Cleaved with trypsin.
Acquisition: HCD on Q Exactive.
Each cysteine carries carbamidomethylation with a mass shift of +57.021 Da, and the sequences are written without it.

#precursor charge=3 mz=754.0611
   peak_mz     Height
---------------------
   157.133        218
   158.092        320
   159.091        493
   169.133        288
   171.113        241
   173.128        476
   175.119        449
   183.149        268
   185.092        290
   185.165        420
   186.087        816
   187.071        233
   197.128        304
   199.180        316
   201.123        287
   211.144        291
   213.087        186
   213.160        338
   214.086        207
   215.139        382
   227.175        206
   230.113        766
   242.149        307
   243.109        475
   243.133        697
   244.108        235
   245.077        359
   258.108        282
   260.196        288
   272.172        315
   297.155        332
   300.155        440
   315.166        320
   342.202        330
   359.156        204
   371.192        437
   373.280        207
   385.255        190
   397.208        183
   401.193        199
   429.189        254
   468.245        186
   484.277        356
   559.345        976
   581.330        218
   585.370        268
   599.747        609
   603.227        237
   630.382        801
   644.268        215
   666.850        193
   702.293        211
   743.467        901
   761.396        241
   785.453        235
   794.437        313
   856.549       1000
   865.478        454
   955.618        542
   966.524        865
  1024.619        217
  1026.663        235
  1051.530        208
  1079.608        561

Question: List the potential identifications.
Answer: TQEDEVGDGTTTAVIIAGELLK
Confidence in the match: very strong, 99%

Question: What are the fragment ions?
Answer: 260.196 is y2, 373.280 is y3, 559.345 is y5, 630.382 is y6, 743.467 is y7, 856.549 is y8, 955.618 is y9, 1026.663 is y10, 230.113 is b2, 359.156 is b3, 603.227 is b5, 702.293 is b6, 213.087 is b2-17, 242.149 is int(IAG), 258.108 is int(AGE), 300.155 is int(GEL), 371.192 is int(IAGE)

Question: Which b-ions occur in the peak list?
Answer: b2, b3, b5 and b6.

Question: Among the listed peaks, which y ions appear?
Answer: y2, y3, y5, y6, y7, y8, y9 and y10.

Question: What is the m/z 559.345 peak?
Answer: That's y5 at m/z 559.345, in other words the last 5 residues (GELLK), charge 1+.

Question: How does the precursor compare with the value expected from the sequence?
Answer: theoretical_mz=754.0567; error=+5.9 ppm.